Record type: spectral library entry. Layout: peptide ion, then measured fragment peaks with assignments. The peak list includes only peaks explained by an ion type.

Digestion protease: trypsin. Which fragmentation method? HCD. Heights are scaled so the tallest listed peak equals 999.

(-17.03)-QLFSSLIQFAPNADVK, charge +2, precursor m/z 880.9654
120.080;358 = imm(F), 129.101;127 = y1-H2O, 207.113;127 = b2-H2O, 246.180;128 = y2, 344.194;173 = a3,
361.208;148 = y3, 372.190;642 = b3, 398.167;338 = internal PNAD, 441.215;154 = b4-H2O, 459.223;237 = b4,
528.247;404 = b5-H2O, 546.258;149 = b5, 641.330;474 = b6-H2O, 643.340;999 = y6, 714.375;805 = y7,
861.443;385 = y8, 971.492;182 = y9-H2O, 972.482;320 = y9-NH3, 989.506;479 = y9, 1102.581;285 = y10
Match probability: 99%